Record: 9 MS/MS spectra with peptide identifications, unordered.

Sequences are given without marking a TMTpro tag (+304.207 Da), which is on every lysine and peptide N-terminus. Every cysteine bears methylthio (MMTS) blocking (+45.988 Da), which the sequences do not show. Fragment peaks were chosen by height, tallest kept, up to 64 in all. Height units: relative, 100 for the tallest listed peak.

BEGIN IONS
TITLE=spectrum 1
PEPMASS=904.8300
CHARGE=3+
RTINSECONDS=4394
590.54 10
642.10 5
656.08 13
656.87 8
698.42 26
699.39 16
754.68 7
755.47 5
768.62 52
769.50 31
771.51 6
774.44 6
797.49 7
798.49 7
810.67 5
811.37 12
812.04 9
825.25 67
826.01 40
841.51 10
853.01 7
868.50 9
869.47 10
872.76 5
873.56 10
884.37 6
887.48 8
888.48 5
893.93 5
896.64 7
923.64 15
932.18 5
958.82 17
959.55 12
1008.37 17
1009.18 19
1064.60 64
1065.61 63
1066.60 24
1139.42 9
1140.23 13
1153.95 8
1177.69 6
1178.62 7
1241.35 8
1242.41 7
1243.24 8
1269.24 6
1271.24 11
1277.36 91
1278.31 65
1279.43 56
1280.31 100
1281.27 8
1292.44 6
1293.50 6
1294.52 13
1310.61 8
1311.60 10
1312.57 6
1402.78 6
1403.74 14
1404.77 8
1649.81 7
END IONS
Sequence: MAQRPYQMPQLPVAVPQQGLR
Confidence: confident
Mods: only the fixed ones
Molecular formula: C114[13C]7H199N33[15N]2O31S2
Monoisotopic mass: 2711.4688 Da
Precursor neutral mass: 2711.468 Da
Annotated peaks:
- 698.42: y6
- 797.49: y7
- 868.50: y8
- 1064.60: y10
- 1177.69: y11
- 1402.78: y13
- 1139.42: y20++
- 590.54: b7++
- 1310.61: b8
- 656.08: b8++
- 768.62: b10++
- 825.25: b11++
- 873.56: b12++
- 958.82: b14++
- 1008.37: b15++
- 774.44: b4-NH3

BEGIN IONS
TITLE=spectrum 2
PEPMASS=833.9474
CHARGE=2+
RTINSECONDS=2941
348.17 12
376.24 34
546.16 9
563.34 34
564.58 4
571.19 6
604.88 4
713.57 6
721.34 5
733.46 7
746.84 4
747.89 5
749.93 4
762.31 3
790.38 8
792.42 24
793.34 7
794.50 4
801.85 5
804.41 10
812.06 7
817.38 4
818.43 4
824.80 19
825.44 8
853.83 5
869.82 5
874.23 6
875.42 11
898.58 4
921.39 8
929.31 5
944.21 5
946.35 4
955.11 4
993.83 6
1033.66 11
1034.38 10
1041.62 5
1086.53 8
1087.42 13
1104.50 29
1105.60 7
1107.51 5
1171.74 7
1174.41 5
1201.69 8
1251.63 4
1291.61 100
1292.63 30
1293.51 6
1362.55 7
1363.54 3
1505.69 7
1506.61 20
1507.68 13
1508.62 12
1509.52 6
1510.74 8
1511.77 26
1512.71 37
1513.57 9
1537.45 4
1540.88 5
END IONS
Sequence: APSWEASAPPPPR
Confidence: confident
Mods: only the fixed ones
Molecular formula: C70[13C]7H116N18[15N]2O21
Monoisotopic mass: 1665.8799 Da
Precursor neutral mass: 1665.880 Da
Annotated peaks:
- 563.34: y5
- 721.34: y7
- 792.42: y8
- 921.39: y9
- 1107.51: y10
- 1291.61: y12
- 376.24: b1
- 875.42: b5
- 946.35: b6
- 1033.66: b7
- 1104.50: b8
- 1201.69: b9
- 1086.53: b8-H2O
- 348.17: a1
- 824.80: precursor-H2O++
- 793.34: y8 iso1
- 1105.60: b8 iso1
- 1292.63: y12 iso1

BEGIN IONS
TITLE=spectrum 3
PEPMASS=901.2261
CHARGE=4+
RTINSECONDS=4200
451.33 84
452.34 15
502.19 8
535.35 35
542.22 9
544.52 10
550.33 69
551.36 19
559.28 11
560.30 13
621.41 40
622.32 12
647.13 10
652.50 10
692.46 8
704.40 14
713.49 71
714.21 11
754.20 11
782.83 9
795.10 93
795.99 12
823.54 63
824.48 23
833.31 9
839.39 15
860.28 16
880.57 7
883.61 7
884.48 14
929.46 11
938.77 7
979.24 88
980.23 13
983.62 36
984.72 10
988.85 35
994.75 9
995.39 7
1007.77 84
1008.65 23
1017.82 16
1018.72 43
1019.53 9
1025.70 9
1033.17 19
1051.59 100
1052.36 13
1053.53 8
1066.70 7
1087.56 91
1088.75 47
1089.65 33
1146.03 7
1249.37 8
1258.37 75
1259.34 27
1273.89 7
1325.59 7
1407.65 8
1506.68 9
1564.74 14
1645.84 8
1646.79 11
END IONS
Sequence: GPTSGPQSAPQIYGPPQYNIQYSSSAAVK
Confidence: confident
Mods: only the fixed ones
Molecular formula: C149[13C]14H251N37[15N]4O50
Monoisotopic mass: 3600.8710 Da
Precursor neutral mass: 3600.875 Da
Annotated peaks:
- 451.33: y1
- 550.33: y2
- 621.41: y3
- 692.46: y4
- 979.24: y15++
- 1007.77: y16++
- 1146.03: y18++
- 1258.37: y20++
- 560.30: b3
- 704.40: b5
- 929.46: b7
- 1087.56: b9
- 544.52: b9++
- 713.49: b12++
- 795.10: b13++
- 1645.84: b14
- 823.54: b14++
- 1325.59: b22++
- 1249.37: y20-H2O++
- 542.22: b3-H2O
- 1407.65: b12-H2O
- 452.34: y1 iso1
- 551.36: y2 iso1
- 622.32: y3 iso1
- 1088.75: b9 iso1

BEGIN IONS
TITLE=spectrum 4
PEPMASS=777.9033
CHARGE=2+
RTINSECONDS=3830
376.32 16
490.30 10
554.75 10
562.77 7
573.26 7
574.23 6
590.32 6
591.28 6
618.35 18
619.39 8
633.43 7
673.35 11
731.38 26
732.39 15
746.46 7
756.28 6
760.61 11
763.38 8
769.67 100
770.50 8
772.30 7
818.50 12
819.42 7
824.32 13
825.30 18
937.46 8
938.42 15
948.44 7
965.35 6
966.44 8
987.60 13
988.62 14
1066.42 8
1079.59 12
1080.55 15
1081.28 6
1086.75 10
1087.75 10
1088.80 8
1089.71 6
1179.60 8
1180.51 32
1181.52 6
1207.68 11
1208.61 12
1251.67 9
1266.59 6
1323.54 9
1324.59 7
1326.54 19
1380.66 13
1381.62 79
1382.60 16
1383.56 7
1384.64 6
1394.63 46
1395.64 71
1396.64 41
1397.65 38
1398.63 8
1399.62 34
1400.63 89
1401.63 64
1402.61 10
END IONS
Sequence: ANQISFNWDR
Confidence: confident
Mods: only the fixed ones
Molecular formula: C63[13C]7H104N18[15N]2O20
Monoisotopic mass: 1553.7911 Da
Precursor neutral mass: 1553.792 Da
Annotated peaks:
- 824.32: y6
- 937.46: y7
- 1179.60: y9
- 376.32: b1
- 490.30: b2
- 618.35: b3
- 731.38: b4
- 818.50: b5
- 1079.59: b7
- 1380.66: b9
- 573.26: y4-NH3
- 948.44: b6-NH3
- 619.39: b3 iso1
- 732.39: b4 iso1
- 819.42: b5 iso1

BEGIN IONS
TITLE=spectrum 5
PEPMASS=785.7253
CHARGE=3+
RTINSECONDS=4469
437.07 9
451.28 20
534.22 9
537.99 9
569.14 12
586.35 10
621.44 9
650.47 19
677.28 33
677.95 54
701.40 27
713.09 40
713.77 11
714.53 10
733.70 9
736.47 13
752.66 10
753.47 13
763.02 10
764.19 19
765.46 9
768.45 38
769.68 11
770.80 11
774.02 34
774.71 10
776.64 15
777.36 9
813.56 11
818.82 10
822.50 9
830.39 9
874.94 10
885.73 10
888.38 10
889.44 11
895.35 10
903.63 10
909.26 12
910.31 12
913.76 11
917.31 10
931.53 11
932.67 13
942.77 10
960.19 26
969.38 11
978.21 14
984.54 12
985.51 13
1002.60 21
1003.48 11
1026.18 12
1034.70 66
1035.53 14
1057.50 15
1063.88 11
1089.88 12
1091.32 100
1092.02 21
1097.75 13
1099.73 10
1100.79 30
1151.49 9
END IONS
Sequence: AVEGCVSASQAATEDGQLLR
Confidence: probable
Mods: only the fixed ones
Molecular formula: C90[13C]7H164N26[15N]2O35S2
Monoisotopic mass: 2354.1531 Da
Precursor neutral mass: 2354.154 Da
Annotated peaks:
- 586.35: y5
- 701.40: y6
- 830.39: y7
- 931.53: y8
- 1002.60: y9
- 677.28: b11++
- 713.09: b12++
- 885.73: b15++
- 978.21: b17++
- 1034.70: b18++
- 1091.32: b19++
- 984.54: y9-H2O
- 985.51: y9-NH3
- 1003.48: y9 iso1

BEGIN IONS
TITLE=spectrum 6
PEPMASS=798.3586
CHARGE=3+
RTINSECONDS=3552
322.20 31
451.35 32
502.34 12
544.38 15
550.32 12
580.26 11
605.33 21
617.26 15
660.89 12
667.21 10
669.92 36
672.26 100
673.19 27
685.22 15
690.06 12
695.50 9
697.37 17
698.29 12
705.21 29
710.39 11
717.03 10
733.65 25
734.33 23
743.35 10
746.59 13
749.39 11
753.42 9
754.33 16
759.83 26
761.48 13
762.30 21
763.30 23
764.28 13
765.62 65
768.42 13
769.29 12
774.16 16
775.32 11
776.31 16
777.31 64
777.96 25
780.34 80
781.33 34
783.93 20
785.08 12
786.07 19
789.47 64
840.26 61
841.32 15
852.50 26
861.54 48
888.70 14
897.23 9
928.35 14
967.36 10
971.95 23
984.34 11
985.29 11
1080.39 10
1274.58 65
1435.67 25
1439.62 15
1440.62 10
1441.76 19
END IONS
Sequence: SEDEDSLEEAGSPAPGPCPR
Confidence: probable
Mods: only the fixed ones
Molecular formula: C91[13C]7H154N24[15N]2O39S2
Monoisotopic mass: 2392.0483 Da
Precursor neutral mass: 2392.054 Da
Annotated peaks:
- 672.26: y6
- 743.35: y7
- 840.26: y8
- 984.34: y10
- 967.36: b6
- 1080.39: b7
- 669.92: b9++
- 733.65: b11++
- 777.31: b12++
- 861.54: b14++
- 768.42: b12-H2O++
- 852.50: b14-H2O++ or a5
- 673.19: y6 iso1
- 841.32: y8 iso1

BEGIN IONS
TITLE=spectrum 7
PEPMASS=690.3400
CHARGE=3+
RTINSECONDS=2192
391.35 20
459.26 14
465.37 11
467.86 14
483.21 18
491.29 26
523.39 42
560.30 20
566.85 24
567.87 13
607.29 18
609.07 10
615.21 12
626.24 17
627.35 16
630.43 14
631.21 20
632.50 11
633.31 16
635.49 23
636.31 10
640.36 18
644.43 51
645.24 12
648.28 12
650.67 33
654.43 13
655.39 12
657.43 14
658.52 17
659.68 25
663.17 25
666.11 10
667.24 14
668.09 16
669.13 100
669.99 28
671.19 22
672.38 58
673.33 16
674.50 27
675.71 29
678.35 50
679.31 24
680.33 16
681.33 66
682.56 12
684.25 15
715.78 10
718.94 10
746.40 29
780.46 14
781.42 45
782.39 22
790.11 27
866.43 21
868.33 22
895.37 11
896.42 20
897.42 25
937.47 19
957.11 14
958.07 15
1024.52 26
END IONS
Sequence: AEQM[Oxidation]HQSFVAETSQR
Confidence: confident
Mods: oxidation on M4
Molecular formula: C80[13C]7H138N24[15N]2O30S
Monoisotopic mass: 2067.9968 Da
Precursor neutral mass: 2067.998 Da
Annotated peaks:
- 491.29: y4
- 937.47: y8
- 1024.52: y9
- 718.94: y12++
- 633.31: b3
- 780.46: b4
- 459.26: b5++
- 523.39: b6++
- 566.85: b7++
- 640.36: b8++
- 790.11: b11++

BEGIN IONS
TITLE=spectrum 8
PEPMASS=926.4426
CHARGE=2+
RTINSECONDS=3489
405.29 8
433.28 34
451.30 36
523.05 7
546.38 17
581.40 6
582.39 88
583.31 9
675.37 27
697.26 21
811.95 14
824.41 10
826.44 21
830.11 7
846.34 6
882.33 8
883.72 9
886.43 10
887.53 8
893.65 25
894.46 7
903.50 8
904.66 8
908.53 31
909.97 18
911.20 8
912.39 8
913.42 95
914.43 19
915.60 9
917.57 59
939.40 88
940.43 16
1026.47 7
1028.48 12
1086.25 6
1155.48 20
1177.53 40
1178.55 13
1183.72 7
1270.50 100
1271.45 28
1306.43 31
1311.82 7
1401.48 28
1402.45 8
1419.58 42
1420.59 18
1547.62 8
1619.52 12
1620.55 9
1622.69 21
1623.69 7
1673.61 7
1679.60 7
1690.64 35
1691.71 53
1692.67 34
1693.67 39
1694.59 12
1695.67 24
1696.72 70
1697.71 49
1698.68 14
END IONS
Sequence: QIECDSEDMK
Confidence: confident
Mods: only the fixed ones
Molecular formula: C63[13C]14H128N14[15N]4O27S3
Monoisotopic mass: 1850.8710 Da
Precursor neutral mass: 1850.871 Da
Annotated peaks:
- 451.30: y1
- 582.39: y2
- 697.26: y3
- 826.44: y4
- 913.42: y5
- 1028.48: y6
- 1177.53: y7
- 1306.43: y8
- 1419.58: y9
- 433.28: b1
- 546.38: b2
- 675.37: b3
- 824.41: b4
- 939.40: b5
- 1026.47: b6
- 1155.48: b7
- 1270.50: b8
- 1401.48: b9
- 405.29: a1
- 917.57: precursor-H2O++
- 583.31: y2 iso1
- 914.43: y5 iso1
- 940.43: b5 iso1
- 1178.55: y7 iso1
- 1271.45: b8 iso1
- 1402.45: b9 iso1
- 1420.59: y9 iso1

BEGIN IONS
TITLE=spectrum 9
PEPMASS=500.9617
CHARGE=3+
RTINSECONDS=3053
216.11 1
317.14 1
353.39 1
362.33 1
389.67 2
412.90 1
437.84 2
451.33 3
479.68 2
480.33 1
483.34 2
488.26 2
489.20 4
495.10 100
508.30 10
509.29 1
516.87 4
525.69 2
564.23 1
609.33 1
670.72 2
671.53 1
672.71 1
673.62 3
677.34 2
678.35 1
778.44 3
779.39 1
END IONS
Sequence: GAMLTNTGK
Confidence: confident
Mods: only the fixed ones
Molecular formula: C52[13C]14H115N13[15N]4O19S
Monoisotopic mass: 1499.8627 Da
Precursor neutral mass: 1499.863 Da
Annotated peaks:
- 451.33: y1
- 508.30: y2
- 677.34: b4
- 778.44: b5
- 389.67: b5++
- 437.84: b6-H2O++
- 516.87: b8-H2O++
- 495.10: precursor-H2O+++
- 509.29: y2 iso1
- 678.35: b4 iso1
- 779.39: b5 iso1

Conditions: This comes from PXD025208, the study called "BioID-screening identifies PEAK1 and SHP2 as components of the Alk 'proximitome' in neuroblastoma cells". Biological source: Homo sapiens. Streptavidin pull-down of biotinylated proteins, on-bead LysC/trypsin digestion, TMTpro 16-plex labelling, high-pH reversed-phase fractionation into 5 fractions; nanoLC C18 on Orbitrap Fusion Lumos, SPS-MS3 reporter quantitation. Sample details: strain: neuroblastoma cell line expressing inducible ALK-BirA*; material: cells; extract: streptavidin pull-down of biotinylated proteins. Proteolytic enzyme: trypsin. Mass spectrometer Orbitrap Fusion Lumos, fragmentation CID. The fragment scans are low resolution (about ±0.5 m/z).